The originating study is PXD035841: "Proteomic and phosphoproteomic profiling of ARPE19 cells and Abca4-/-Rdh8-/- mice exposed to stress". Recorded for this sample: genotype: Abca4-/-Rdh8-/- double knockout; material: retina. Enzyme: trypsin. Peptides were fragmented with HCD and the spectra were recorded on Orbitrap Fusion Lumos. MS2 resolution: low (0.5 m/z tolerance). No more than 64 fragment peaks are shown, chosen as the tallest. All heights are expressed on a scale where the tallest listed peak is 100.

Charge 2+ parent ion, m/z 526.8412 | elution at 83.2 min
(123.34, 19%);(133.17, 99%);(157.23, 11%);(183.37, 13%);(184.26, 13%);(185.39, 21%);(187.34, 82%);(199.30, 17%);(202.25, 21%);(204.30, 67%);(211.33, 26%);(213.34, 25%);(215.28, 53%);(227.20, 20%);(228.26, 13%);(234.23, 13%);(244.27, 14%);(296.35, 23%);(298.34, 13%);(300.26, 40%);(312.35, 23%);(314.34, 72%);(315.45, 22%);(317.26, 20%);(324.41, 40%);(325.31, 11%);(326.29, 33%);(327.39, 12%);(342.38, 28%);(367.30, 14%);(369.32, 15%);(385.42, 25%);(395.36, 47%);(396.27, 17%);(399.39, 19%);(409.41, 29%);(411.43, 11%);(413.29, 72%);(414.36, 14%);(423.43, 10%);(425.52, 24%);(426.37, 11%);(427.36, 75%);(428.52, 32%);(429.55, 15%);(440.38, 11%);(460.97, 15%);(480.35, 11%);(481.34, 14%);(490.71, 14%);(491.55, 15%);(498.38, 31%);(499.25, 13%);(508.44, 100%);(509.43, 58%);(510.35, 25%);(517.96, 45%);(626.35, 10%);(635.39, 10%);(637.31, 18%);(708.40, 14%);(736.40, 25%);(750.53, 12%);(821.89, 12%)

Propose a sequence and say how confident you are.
{"TLVLVPLLAN": "almost certain, 99%"}

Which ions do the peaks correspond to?
133.17	y1
187.34	a2
204.30	y2
215.28	b2
296.35	b3-18
300.26	y3-17
314.34	b3
317.26	y3
399.39	a4
409.41	b4-18
427.36	b4
508.44	b5-18
517.96	p-18(2+)
626.35	y6

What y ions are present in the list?
y1, y2, y3 and y6.

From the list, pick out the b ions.
b2, b3 and b4.

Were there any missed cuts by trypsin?
None were missed.